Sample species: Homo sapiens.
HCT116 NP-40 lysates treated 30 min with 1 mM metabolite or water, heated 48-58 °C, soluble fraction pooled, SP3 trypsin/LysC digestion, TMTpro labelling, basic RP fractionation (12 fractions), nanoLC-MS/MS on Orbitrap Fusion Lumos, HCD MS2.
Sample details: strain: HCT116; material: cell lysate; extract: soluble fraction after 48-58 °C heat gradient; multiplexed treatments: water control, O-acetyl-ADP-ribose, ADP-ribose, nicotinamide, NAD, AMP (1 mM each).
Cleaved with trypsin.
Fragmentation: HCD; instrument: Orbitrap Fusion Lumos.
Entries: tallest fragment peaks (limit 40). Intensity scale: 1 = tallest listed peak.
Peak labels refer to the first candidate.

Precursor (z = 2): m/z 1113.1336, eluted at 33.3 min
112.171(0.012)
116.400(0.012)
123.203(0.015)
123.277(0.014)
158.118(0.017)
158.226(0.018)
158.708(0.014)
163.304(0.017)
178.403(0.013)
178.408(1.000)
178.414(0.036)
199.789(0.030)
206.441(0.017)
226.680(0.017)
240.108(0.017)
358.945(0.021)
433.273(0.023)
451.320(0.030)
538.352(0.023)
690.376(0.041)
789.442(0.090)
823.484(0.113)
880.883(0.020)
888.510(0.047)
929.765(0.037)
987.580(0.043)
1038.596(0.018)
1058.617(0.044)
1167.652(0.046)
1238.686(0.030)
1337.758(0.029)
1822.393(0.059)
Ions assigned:
b_1	433.273
y_1	451.320
y_2	538.352
b_3	690.376
b_4	789.442
y_5	823.484
b_5	888.510
b_6	987.580
b_7	1058.617
y_9	1167.652
y_10	1238.686
y_11	1337.758
Ranking:
#1 [TMTpro]-QQEVVVAGSSLPTSSK[TMTpro], 0.99
Modifications: a TMTpro tag on the N-terminus and a TMTpro tag on K16
Formula: C84[13C]14H167N21[15N]4O32
Calculated mass: 2224.2560 Da
Share of listed intensity explained: 28%
Protein: Golgi resident protein GCP60 (ACBD3, Q9H3P7)
Measured neutral mass: 2224.253 Da
Order taken from the database: Q2-E3, G8-L11, P12-S14